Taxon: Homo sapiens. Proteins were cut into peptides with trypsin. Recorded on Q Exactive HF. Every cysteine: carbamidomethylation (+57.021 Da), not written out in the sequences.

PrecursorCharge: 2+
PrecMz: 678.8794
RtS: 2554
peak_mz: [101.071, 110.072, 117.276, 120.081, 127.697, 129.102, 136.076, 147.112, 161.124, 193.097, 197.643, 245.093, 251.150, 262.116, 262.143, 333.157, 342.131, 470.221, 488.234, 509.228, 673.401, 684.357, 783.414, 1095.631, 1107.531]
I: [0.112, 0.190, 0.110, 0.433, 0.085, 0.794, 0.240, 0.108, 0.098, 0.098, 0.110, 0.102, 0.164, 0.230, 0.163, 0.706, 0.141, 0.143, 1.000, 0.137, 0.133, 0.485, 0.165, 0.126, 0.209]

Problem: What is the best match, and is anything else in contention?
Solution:
1. FNALKVPVPEDK (prob. 99%)

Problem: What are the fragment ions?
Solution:
120.081	Imm-F
129.102	y1-H2O
147.112	y1
245.093	b2-NH3
262.116	b2
262.143	y2
333.157	b3
342.131	internal PED
470.221	y4-H2O
488.234	y4
673.401	b6
684.357	y6
783.414	y7
1095.631	b10

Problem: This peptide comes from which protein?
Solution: ATP synthase peripheral stalk subunit d, mitochondrial (ATP5PD, O75947), residues 74 to 85.

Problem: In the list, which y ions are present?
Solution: y1, y2, y4, y6 and y7.

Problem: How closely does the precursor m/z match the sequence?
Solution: Calculated m/z: 678.8797; error: -0.5 ppm.